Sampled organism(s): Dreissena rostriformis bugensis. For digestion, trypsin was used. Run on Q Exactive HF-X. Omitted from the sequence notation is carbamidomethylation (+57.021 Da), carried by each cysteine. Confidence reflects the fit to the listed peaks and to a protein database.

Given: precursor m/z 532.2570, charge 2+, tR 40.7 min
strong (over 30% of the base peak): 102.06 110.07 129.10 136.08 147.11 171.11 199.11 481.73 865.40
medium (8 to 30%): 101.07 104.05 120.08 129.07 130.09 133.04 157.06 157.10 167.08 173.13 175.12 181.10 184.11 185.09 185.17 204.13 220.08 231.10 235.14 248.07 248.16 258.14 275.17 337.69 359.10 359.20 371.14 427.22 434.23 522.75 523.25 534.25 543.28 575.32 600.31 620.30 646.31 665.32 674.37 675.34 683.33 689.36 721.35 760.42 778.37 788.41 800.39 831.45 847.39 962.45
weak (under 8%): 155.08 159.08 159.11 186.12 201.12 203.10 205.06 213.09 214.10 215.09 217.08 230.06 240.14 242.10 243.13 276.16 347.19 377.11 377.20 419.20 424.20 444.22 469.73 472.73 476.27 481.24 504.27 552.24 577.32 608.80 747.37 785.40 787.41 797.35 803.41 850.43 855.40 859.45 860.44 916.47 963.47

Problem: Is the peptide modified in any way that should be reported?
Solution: No.

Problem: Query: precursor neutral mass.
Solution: 1062.499 Da, i.e. (m/z − 1.00728) × 2.

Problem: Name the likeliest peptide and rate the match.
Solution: TPSGTWSAEK
Assignment confidence: high

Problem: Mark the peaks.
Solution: 102.06: imm(E), 129.10: y1-H2O, 130.09: y1-NH3, 147.11: y1, 171.11: a2, 181.10: b2-H2O, 199.11: b2, 258.14: a3, 276.16: y2, 347.19: y3, 424.20: y8-H2O 2+, 434.23: y4, 472.73: y9-H2O 2+, 481.73: y9 2+, 523.25: precursor-H2O 2+, 620.30: y5, 721.35: y6, 778.37: y7, 847.39: y8-H2O, 865.40: y8, 962.45: y9

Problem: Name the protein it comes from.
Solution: Selenium-binding protein 1 (DPMN_140320, A0A9D4GAR4, Dreissena polymorpha), residues 83 to 92.

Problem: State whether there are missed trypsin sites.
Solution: There are none.